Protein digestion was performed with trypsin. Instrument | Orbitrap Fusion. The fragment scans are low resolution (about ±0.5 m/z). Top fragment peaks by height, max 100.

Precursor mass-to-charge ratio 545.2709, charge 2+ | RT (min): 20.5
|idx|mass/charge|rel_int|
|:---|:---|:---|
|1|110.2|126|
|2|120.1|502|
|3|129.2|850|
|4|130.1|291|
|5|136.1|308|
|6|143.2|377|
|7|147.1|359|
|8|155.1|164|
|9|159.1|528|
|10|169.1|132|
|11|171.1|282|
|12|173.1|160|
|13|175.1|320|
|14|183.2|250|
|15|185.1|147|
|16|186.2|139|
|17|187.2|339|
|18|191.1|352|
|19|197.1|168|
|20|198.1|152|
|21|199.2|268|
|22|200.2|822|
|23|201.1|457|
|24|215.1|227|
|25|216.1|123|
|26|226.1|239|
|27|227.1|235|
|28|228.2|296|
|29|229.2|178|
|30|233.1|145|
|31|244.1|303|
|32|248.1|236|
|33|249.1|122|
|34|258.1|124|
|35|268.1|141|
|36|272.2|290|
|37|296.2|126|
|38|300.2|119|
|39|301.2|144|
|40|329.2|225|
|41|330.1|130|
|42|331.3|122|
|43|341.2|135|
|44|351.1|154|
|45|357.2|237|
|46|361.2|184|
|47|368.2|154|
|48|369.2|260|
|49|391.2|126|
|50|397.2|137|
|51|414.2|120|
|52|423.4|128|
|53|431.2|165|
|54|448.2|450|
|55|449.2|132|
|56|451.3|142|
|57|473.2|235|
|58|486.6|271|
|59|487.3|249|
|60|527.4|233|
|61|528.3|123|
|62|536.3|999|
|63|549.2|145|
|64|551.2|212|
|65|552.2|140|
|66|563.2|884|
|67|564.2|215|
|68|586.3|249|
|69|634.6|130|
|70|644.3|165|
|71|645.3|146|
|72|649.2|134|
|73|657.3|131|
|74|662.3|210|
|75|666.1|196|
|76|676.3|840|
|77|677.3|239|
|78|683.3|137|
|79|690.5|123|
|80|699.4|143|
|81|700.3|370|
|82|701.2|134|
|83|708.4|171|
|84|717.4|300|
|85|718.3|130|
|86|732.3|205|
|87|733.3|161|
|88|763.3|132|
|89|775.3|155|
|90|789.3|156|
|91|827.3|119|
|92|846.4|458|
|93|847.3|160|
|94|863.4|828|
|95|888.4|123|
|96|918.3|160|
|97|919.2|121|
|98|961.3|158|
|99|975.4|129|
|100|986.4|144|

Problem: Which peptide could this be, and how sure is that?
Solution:
1. QDGLIDC[Carbamidomethyl]IR: near certain

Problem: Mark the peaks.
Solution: 536.3 (precursor-H2O++), 563.2 (y4), 676.3 (y5), 846.4 (y7), 448.2 (y3), 175.1 (y1), 244.1 (b2), 226.1 (b2-H2O), 677.3 (y5 isotope), 564.2 (y4 isotope), 431.2 (y3-NH3), 847.3 (y7 isotope), 961.3 (y8), 789.3 (y6), 301.2 (b3), 449.2 (y3 isotope), 414.2 (b4)

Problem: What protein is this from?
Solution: Integrator complex subunit 3 (IntS3, Q7PLS8, Drosophila melanogaster), residues 805 to 813.